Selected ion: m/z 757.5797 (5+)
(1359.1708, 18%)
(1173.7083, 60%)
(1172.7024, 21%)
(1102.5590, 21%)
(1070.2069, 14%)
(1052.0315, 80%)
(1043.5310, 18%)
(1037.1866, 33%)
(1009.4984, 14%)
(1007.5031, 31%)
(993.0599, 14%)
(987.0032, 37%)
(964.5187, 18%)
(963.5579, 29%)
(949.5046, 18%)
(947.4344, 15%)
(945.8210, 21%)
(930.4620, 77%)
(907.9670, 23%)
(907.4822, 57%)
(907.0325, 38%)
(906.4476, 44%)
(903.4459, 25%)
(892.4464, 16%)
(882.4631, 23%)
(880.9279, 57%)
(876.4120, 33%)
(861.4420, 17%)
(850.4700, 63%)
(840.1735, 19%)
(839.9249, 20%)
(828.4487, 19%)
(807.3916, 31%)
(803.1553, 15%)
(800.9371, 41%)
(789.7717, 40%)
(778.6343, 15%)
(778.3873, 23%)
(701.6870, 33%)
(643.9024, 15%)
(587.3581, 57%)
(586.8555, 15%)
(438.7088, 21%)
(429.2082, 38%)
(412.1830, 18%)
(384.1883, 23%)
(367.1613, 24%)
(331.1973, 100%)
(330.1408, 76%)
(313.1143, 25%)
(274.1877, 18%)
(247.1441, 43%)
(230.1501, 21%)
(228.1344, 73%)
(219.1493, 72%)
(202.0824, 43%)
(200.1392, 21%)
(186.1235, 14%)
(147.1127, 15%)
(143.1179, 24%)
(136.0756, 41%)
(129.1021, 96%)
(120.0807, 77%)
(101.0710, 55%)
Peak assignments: 101.0710 (Q immonium), 120.0807 (F immonium), 129.1021 (y(1)-18), 136.0756 (Y immonium), 147.1127 (y(1)), 202.0824 (b(2)), 313.1143 (b(3)-17), 330.1408 (b(3)), 331.1973 (y(3)), 412.1830 (b(4)-17), 429.2082 (b(4)), 438.7088 (y(8)^2), 701.6870 (y(19)^3), 876.4120 (y(8)), 880.9279 (b(16)-18^2), 903.4459 (y(16)^2), 906.4476 (y(25)^3), 947.4344 (y(9)), 1037.1866 (y(28)^3), 1043.5310 (y(19)-17^2), 1052.0315 (y(19)^2), 1070.2069 (y(29)^3), 1102.5590 (y(20)^2), 1359.1708 (y(25)^2)
ID: SNQVFVYTKPGMDITPTVMKELNKDAPEGFDPSK
Probability: 0.90
Formula: C168H263N41O54S2 | Theoretical neutral mass: 3782.8535 Da | Mass error: +2.3 ppm | Intensity explained: 45% | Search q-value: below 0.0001 | Source protein: Outer membrane chaperone Skp (OmpH) (Amuc_0405, B2UND1) | Residues: 163-196 | Protein's organism: Akkermansia muciniphila | Neutral mass: 3782.862 Da

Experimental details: Organism: Akkermansia muciniphila ATCC BAA-835. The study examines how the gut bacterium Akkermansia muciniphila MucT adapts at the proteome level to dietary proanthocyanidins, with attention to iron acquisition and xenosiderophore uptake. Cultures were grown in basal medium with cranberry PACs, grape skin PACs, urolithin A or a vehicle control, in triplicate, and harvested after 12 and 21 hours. Sample details: strain: MucT (ATCC BAA-835); material: cells; medium: basal medium; treatment: vehicle control; time: 21 h. Digest: trypsin. Precursors were fragmented using HCD; instrument: Orbitrap Exploris 480.